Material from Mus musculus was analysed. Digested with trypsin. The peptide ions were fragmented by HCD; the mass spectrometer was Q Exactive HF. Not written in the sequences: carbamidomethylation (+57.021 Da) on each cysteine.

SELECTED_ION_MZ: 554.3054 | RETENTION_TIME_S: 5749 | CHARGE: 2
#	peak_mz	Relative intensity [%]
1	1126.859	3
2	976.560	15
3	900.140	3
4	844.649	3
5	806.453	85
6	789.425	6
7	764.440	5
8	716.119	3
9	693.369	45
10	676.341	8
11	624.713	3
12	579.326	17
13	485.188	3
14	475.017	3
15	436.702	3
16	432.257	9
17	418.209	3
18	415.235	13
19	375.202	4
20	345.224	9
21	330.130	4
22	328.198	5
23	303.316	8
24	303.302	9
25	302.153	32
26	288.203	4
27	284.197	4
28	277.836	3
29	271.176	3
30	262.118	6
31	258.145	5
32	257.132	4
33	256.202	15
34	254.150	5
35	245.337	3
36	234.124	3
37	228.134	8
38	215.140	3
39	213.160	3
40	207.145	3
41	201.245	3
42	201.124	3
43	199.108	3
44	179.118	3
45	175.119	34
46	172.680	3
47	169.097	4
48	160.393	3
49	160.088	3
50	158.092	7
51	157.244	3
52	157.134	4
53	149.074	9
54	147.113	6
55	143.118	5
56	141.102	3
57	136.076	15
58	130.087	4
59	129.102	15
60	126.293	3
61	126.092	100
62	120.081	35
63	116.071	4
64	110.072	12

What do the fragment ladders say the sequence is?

Precursor (2+) at m/z 554.3054: neutral mass 1106.596 Da.

y series, C-terminal residue first, counted from water plus a proton (19.018):
y1 175.119: +156.101 = R
y2 288.203: +113.084 = L/I
y3 345.224: +57.021 = G
y4 432.257: +87.033 = S
y5 579.326: +147.069 = F
y6 693.369: +114.043 = N
y7 806.453: +113.084 = L/I
From the last y ion to the intact peptide (MH+): 301.15 = an unresolved gap

Starting from a proton (1.007), the b series reads from the N-terminus:
b? 302.153: +301.146 = an unresolved gap
b? 415.235: +113.082 = L/I

What the steps support is <301.146>LNFSGLR; they leave the rest open. Leu and Ile weigh the same, so both are written L.

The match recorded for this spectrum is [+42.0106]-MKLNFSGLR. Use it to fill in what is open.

301.146 = [+42.0106]-MK (calculated 301.146)
Total: 1106.591 Da calculated, 1106.596 Da from the precursor.

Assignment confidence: 0.98
Peaks accounted for:
y1	175.119
y2	288.203
y3	345.224
y4	432.257
y5	579.326
y6	693.369
y7	806.453
b2	302.153
b3	415.235
y1-NH3	158.092
y2-NH3	271.176
y3-NH3	328.198
y7-NH3	789.425
internal LN	228.134
internal NF-CO	234.124
internal SGL	258.145
internal NF	262.118
internal LNF	375.202
immonium F	120.081